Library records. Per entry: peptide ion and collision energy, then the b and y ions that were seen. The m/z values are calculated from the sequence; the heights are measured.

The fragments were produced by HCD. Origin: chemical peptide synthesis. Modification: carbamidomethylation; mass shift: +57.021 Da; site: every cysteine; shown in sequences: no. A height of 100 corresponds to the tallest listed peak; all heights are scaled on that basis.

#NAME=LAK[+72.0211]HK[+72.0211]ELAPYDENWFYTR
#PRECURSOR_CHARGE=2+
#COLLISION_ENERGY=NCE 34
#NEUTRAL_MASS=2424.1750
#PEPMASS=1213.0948
| M/Z | Relative | ion |
| --- | --- | --- |
| 175.119 | 22 | y1 |
| 276.167 | 5 | y2 |
| 385.245 | 25 | b3 |
| 439.230 | 8 | y3 |
| 522.303 | 26 | b4 |
| 586.298 | 9 | y4 |
| 722.420 | 21 | b5 |
| 851.462 | 43 | b6 |
| 886.421 | 14 | y6 |
| 964.546 | 20 | b7 |
| 1015.463 | 33 | y7 |
| 1035.583 | 17 | b8 |
| 1130.490 | 7 | y8 |
| 1390.606 | 100 | y10 |
| 1461.643 | 48 | y11 |
| 1574.727 | 23 | y12 |
| 1703.770 | 20 | y13 |
| 1903.886 | 16 | y14 |

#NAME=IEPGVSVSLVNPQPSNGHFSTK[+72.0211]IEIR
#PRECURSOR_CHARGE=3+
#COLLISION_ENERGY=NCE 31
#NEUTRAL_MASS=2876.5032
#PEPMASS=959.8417
| M/Z | Relative | ion |
| --- | --- | --- |
| 175.119 | 47 | y1 |
| 243.134 | 26 | b2 |
| 288.203 | 41 | y2 |
| 397.208 | 46 | b4 |
| 417.246 | 16 | y3 |
| 496.277 | 13 | b5 |
| 530.330 | 23 | y4 |
| 583.309 | 45 | b6 |
| 601.830 | 3 | y9^2 |
| 682.377 | 3 | b7 |
| 730.446 | 25 | y5 |
| 779.405 | 34 | y13^2 |
| 831.493 | 4 | y6 |
| 843.434 | 10 | y14^2 |
| 891.960 | 100 | y15^2 |
| 918.525 | 26 | y7 |
| 948.982 | 42 | y16^2 |
| 998.516 | 17 | y17^2 |
| 1055.058 | 12 | y18^2 |
| 1065.594 | 36 | y8 |
| 1098.574 | 28 | y19^2 |
| 1174.598 | 13 | b22^2 |
| 1191.624 | 8 | y21^2 |
| 1202.653 | 4 | y9 |
| 1259.674 | 45 | y10 |
| 1295.661 | 16 | b24^2 |
| 1382.717 | 9 | y25^2 |
| 1417.769 | 6 | b14 |
| 1557.802 | 61 | y13 |
| 1782.913 | 13 | y15 |
| 1896.956 | 20 | y16 |

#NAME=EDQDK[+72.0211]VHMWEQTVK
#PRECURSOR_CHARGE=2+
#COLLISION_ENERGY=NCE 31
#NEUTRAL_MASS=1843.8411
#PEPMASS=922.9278
| M/Z | Relative | ion |
| --- | --- | --- |
| 147.113 | 100 | y1 |
| 246.181 | 45 | y2 |
| 347.229 | 66 | y3 |
| 373.135 | 11 | b3 |
| 461.229 | 10 | y7^2 |
| 475.287 | 18 | y4 |
| 488.162 | 23 | b4 |
| 529.758 | 19 | y8^2 |
| 579.292 | 9 | y9^2 |
| 604.330 | 40 | y5 |
| 679.350 | 18 | y10^2 |
| 685.788 | 3 | b10^2 |
| 688.278 | 30 | b5 |
| 736.864 | 13 | y11^2 |
| 749.817 | 4 | b11^2 |
| 790.409 | 64 | y6 |
| 800.893 | 12 | y12^2 |
| 849.875 | 12 | b13^2 |
| 858.406 | 11 | y13^2 |
| 921.450 | 41 | y7 |
| 924.406 | 29 | b7 |
| 1055.446 | 39 | b8 |
| 1058.509 | 81 | y8 |
| 1157.577 | 22 | y9 |
| 1241.526 | 22 | b9 |
| 1357.693 | 11 | y10 |
| 1370.568 | 22 | b10 |
| 1472.720 | 10 | y11 |
| 1498.627 | 5 | b11 |

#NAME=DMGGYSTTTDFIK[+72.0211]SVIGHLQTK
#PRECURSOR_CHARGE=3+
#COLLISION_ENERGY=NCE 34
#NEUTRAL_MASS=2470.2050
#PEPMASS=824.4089
| M/Z | Relative | ion |
| --- | --- | --- |
| 147.113 | 27 | y1 |
| 247.075 | 47 | b2 |
| 248.160 | 22 | y2 |
| 304.096 | 18 | b3 |
| 361.118 | 36 | b4 |
| 376.219 | 13 | y3 |
| 489.303 | 29 | y4 |
| 591.846 | 11 | y10^2 |
| 626.362 | 24 | y5 |
| 648.388 | 7 | y11^2 |
| 683.383 | 77 | y6 |
| 779.435 | 8 | y13^2 |
| 796.468 | 48 | y7 |
| 895.536 | 21 | y8 |
| 931.007 | 11 | y16^2 |
| 974.523 | 16 | y17^2 |
| 982.568 | 100 | y9 |
| 1113.076 | 9 | y20^2 |
| 1182.684 | 82 | y10 |
| 1295.768 | 36 | y11 |
| 1442.837 | 15 | y12 |
| 1557.864 | 17 | y13 |
| 1658.911 | 12 | y14 |

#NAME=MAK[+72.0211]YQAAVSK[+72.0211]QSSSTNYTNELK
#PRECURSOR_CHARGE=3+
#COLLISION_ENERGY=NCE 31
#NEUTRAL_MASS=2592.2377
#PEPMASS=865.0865
| M/Z | Relative | ion |
| --- | --- | --- |
| 147.113 | 24 | y1 |
| 203.085 | 9 | b2 |
| 260.197 | 29 | y2 |
| 347.665 | 5 | b5^2 |
| 383.184 | 15 | b6^2 |
| 389.239 | 7 | y3 |
| 403.201 | 100 | b3 |
| 418.702 | 11 | b7^2 |
| 468.236 | 10 | b8^2 |
| 491.746 | 1 | y8^2 |
| 503.282 | 46 | y4 |
| 511.752 | 1 | b9^2 |
| 566.264 | 13 | b4 |
| 604.330 | 40 | y5 |
| 611.810 | 1 | b10^2 |
| 622.294 | 4 | y11^2 |
| 686.323 | 1 | y12^2 |
| 694.323 | 20 | b5 |
| 719.356 | 4 | b12^2 |
| 762.872 | 1 | b13^2 |
| 765.360 | 35 | b6 |
| 767.393 | 28 | y6 |
| 806.388 | 2 | b14^2 |
| 829.897 | 2 | y14^2 |
| 836.397 | 44 | b7 |
| 856.912 | 2 | b15^2 |
| 881.436 | 30 | y7 |
| 914.950 | 1 | y16^2 |
| 935.466 | 36 | b8 |
| 950.468 | 1 | y17^2 |
| 982.484 | 31 | y8 |
| 1022.498 | 8 | b9 |
| 1069.516 | 38 | y9 |
| 1156.548 | 50 | y10 |
| 1222.614 | 1 | b10 |
| 1243.580 | 70 | y11 |
| 1350.672 | 1 | b11 |
| 1371.639 | 21 | y12 |
| 1571.755 | 3 | y13 |
| 1658.787 | 6 | y14 |
| 1757.855 | 1 | y15 |

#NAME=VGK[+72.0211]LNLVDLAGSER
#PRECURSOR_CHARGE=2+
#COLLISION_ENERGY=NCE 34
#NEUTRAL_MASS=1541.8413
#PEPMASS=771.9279
| M/Z | Relative | ion |
| --- | --- | --- |
| 157.097 | 5 | b2 |
| 175.119 | 23 | y1 |
| 304.162 | 4 | y2 |
| 357.213 | 100 | b3 |
| 391.194 | 3 | y3 |
| 448.215 | 19 | y4 |
| 470.297 | 6 | b4 |
| 519.252 | 19 | y5 |
| 584.340 | 5 | b5 |
| 632.336 | 44 | y6 |
| 697.424 | 4 | b6 |
| 747.363 | 53 | y7 |
| 846.432 | 66 | y8 |
| 959.516 | 35 | y9 |
| 1073.559 | 83 | y10 |
| 1186.643 | 52 | y11 |
| 1386.759 | 2 | y12 |
| 1443.780 | 2 | y13 |

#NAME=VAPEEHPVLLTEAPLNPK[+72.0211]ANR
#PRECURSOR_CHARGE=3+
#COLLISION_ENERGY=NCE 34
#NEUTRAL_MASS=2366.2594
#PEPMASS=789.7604
| M/Z | Relative | ion |
| --- | --- | --- |
| 171.113 | 11 | b2 |
| 175.119 | 4 | y1 |
| 268.166 | 1 | b3 |
| 289.162 | 3 | y2 |
| 329.188 | 9 | y5^2 |
| 360.199 | 5 | y3 |
| 386.209 | 3 | y6^2 |
| 486.761 | 2 | b9^2 |
| 491.277 | 17 | y8^2 |
| 526.796 | 4 | y9^2 |
| 543.303 | 1 | b10^2 |
| 560.315 | 3 | y4 |
| 657.368 | 62 | y5 |
| 663.310 | 10 | b6 |
| 760.362 | 3 | b7 |
| 771.411 | 37 | y6 |
| 859.431 | 4 | b8 |
| 884.495 | 17 | y7 |
| 972.515 | 12 | b9 |
| 981.548 | 100 | y8 |
| 1052.585 | 18 | y9 |
| 1085.599 | 13 | b10 |
| 1099.084 | 2 | y19^2 |
| 1181.627 | 8 | y10 |
| 1186.647 | 3 | b11 |
| 1282.675 | 7 | y11 |
| 1315.689 | 6 | b12 |
| 1386.726 | 15 | b13 |
| 1395.759 | 1 | y12 |
| 1704.964 | 3 | y15 |

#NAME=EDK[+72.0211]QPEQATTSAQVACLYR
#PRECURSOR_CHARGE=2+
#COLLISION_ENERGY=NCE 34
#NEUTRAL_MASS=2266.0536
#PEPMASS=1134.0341
| M/Z | Relative | ion |
| --- | --- | --- |
| 175.119 | 31 | y1 |
| 338.182 | 59 | y2 |
| 445.193 | 100 | b3 |
| 451.266 | 13 | y3 |
| 573.251 | 10 | b4 |
| 998.443 | 7 | b8 |

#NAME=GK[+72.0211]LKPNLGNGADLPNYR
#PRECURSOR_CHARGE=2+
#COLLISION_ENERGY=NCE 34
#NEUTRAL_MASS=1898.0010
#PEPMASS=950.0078
| M/Z | Relative | ion |
| --- | --- | --- |
| 175.119 | 8 | y1 |
| 258.145 | 88 | b2 |
| 338.182 | 2 | y2 |
| 371.229 | 24 | b3 |
| 549.278 | 20 | y4 |
| 596.377 | 1 | b5 |
| 662.362 | 55 | y5 |
| 700.849 | 7 | y13^2 |
| 764.897 | 9 | y14^2 |
| 777.389 | 2 | y6 |
| 848.426 | 2 | y7 |
| 905.448 | 7 | y8 |
| 1019.490 | 5 | y9 |
| 1076.512 | 19 | y10 |
| 1189.596 | 9 | y11 |
| 1237.654 | 5 | b12 |
| 1303.639 | 7 | y12 |
| 1400.692 | 100 | y13 |
| 1528.787 | 6 | y14 |
| 1641.871 | 3 | y15 |

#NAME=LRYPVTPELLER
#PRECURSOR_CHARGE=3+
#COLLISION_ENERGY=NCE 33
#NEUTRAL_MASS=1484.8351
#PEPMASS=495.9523
| M/Z | Relative | ion |
| --- | --- | --- |
| 175.119 | 35 | y1 |
| 217.132 | 1 | b3^2 |
| 265.658 | 7 | b4^2 |
| 270.192 | 14 | b2 |
| 304.162 | 7 | y2 |
| 365.716 | 11 | b6^2 |
| 378.716 | 45 | y6^2 |
| 417.246 | 23 | y3 |
| 429.240 | 2 | y7^2 |
| 433.256 | 50 | b3 |
| 530.330 | 57 | y4 |
| 629.377 | 51 | b5 |
| 659.372 | 51 | y5 |
| 730.425 | 24 | b6 |
| 756.425 | 100 | y6 |
| 857.473 | 12 | y7 |
| 956.520 | 6 | b8 |

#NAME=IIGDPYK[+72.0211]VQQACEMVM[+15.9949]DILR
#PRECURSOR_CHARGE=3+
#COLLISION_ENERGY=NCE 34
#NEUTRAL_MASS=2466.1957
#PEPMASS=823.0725
| M/Z | Relative | ion |
| --- | --- | --- |
| 175.119 | 98 | y1 |
| 227.175 | 96 | b2 |
| 288.203 | 70 | y2 |
| 399.224 | 55 | b4 |
| 401.287 | 71 | y3 |
| 430.232 | 30 | b7^2 |
| 479.766 | 18 | b8^2 |
| 516.314 | 52 | y4 |
| 659.340 | 21 | b6 |
| 663.349 | 95 | y5 |
| 762.418 | 87 | y6 |
| 859.456 | 76 | b7 |
| 893.458 | 100 | y7 |
| 958.524 | 94 | b8 |
| 1022.501 | 66 | y8 |
| 1086.583 | 21 | b9 |
| 1147.049 | 92 | b19^2 |

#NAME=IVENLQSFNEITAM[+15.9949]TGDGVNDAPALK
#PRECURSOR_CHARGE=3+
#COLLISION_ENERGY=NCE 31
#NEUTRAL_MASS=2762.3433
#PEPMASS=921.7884
| M/Z | Relative | ion |
| --- | --- | --- |
| 147.113 | 28 | y1 |
| 213.160 | 44 | b2 |
| 260.197 | 20 | y2 |
| 331.234 | 1 | y3 |
| 342.202 | 6 | b3 |
| 428.287 | 100 | y4 |
| 456.245 | 34 | b4 |
| 499.324 | 27 | y5 |
| 528.770 | 3 | y11^2 |
| 569.329 | 18 | b5 |
| 579.293 | 5 | y12^2 |
| 614.351 | 17 | y6 |
| 697.388 | 13 | b6 |
| 728.394 | 38 | y7 |
| 738.854 | 5 | y15^2 |
| 784.420 | 5 | b7 |
| 827.462 | 5 | y8 |
| 884.484 | 27 | y9 |
| 931.488 | 1 | b8 |
| 990.473 | 2 | y19^2 |
| 999.511 | 4 | y10 |
| 1045.531 | 2 | b9 |
| 1056.532 | 43 | y11 |
| 1157.580 | 31 | y12 |
| 1174.574 | 18 | b10 |
| 1211.581 | 2 | y23^2 |
| 1287.658 | 5 | b11 |
| 1304.615 | 8 | y13 |
| 1375.652 | 5 | y14 |
| 1388.706 | 1 | b12 |
| 1459.743 | 1 | b13 |
| 1476.700 | 3 | y15 |

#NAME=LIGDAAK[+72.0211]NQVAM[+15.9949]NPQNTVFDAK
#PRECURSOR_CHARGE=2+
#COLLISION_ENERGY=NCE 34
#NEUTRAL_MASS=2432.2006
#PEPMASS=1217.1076
| M/Z | Relative | ion |
| --- | --- | --- |
| 147.113 | 18 | y1 |
| 218.150 | 67 | y2 |
| 227.175 | 6 | b2 |
| 333.177 | 36 | y3 |
| 399.224 | 15 | b4 |
| 480.245 | 100 | y4 |
| 541.298 | 9 | b6 |
| 579.314 | 28 | y5 |
| 680.361 | 35 | y6 |
| 741.414 | 7 | b7 |
| 794.404 | 22 | y7 |
| 1108.536 | 21 | b20^2 |